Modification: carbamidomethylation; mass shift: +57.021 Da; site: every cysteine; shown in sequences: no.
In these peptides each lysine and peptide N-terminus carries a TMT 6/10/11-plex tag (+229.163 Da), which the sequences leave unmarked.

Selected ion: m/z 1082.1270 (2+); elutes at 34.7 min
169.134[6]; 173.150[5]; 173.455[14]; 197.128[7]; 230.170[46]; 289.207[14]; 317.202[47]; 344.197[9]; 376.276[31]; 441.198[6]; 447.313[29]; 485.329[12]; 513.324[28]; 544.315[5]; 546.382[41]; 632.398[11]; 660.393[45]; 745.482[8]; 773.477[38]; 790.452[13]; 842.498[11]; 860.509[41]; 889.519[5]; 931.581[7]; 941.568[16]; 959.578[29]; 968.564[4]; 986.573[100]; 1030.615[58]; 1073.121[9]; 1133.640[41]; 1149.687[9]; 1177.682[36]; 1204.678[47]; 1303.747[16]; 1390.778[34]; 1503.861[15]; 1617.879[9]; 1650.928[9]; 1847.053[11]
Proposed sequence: SPVFLSVAFPVEDVAK, probability 0.99
PTMs: only the fixed ones | Molecular formula: C97[13C]8H165N19[15N]2O27 | Calculated mass: 2162.2393 Da | Share of listed intensity explained: 98% | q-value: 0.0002 | Species: Homo sapiens | Observed mass: 2162.239 Da
Annotation:
986.57	y7
1030.62	b8
1204.68	y9
317.20	b1
230.17	intact tag
660.39	b4
546.38	y3
860.51	b6
1133.64	y8
773.48	b5
1177.68	b9
1390.78	y11
376.28	y1
447.31	y2
959.58	b7
513.32	b3
1303.75	y10
941.57	b7-H2O
1503.86	y12
289.21	a1
790.45	y5
485.33	a3
1847.05	y15
632.40	a4
842.50	b6-H2O
1650.93	y13
1617.88	b13
1073.12	prec-H2O++
344.20	int. PVF
1149.69	a9
745.48	a5
931.58	a7
197.13	int. PV
441.20	int. PVED
169.13	int. PV-CO
889.52	y6
544.32	int. PVFLS
968.56	y7-H2O

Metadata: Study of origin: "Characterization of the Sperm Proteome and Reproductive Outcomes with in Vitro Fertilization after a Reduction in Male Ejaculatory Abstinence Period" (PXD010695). Organism(s): Homo sapiens. Conditions of this sample: material: sperm from semen; clinical group: normal. Peptides were generated by digestion with trypsin. Fragmentation by HCD; spectra measured on Orbitrap Fusion.